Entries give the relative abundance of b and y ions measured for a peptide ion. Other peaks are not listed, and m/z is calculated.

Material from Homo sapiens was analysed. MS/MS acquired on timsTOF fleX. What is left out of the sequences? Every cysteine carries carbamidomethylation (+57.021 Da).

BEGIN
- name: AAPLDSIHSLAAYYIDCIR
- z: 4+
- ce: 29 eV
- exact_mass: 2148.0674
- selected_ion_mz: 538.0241
676.3447	29 "y5"
955.4775	70 "y16²⁺"
1002.4713	100 "y7"
1005.5364	32 "b10"
1073.5084	18 "y8"
END

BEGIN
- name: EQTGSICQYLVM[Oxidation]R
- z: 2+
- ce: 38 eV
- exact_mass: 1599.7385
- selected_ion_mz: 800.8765
904.3829	21 "b8"
985.4594	74 "y7"
1067.4463	47 "b9"
1098.5435	100 "y8"
1185.5754	9 "y9"
1242.5969	42 "y10"
END

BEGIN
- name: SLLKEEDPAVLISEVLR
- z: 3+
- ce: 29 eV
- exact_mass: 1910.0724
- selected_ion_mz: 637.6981
829.5142	37 "y7"
928.5826	14 "y8"
983.5044	100 "b9"
999.6197	41 "y9"
1082.5729	34 "b10"
END

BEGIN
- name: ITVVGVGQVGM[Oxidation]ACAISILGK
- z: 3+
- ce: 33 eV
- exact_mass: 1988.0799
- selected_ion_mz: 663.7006
838.4471	85 "y17²⁺"
853.5142	28 "b9"
861.4863	62 "y8"
910.5356	77 "b10"
932.5234	45 "y9"
938.5052	96 "y19²⁺"
1057.5710	100 "b11"
1079.5587	45 "y10"
1136.5802	51 "y11"
END